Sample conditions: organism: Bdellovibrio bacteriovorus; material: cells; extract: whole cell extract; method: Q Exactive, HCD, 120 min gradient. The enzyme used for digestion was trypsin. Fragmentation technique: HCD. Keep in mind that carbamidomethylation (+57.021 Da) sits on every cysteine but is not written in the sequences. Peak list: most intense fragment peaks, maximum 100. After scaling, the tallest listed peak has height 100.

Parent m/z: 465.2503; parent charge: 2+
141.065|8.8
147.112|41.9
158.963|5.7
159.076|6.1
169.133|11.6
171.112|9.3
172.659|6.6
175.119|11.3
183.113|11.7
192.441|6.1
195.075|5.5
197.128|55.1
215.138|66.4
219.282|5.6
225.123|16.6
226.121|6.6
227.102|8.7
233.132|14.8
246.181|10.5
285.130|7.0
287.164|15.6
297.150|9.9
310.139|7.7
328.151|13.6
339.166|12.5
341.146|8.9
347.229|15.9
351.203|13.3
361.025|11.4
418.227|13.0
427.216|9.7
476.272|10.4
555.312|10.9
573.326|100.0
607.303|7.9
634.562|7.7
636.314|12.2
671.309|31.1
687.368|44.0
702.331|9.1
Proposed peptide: ELNPETVK
P(correct): 99%
Lower-ranked matches: nothing close
Molecular formula: C40H68N10O15 | Error: -0.6 ppm | Explained intensity: 58% | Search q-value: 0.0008 | Source protein: N-acetyltransferase domain-containing protein (Bd2465, Q6MKD4) | Organism: Bdellovibrio bacteriovorus | Observed mass: 928.486 Da | Order not shown by the fragments: E1-L2
Peak assignments: 573.326 is y5 | 215.138 is a2 | 687.368 is y6 | 147.112 is y1 | 225.123 is b2-H2O | 347.229 is y3 | 287.164 is y5 2+ | 328.151 is int PET | 339.166 is b3-H2O | 555.312 is y5-H2O | 246.181 is y2 | 476.272 is y4 | 427.216 is int PETV | 341.146 is int NPE | 227.102 is int PE | 310.139 is int PET-H2O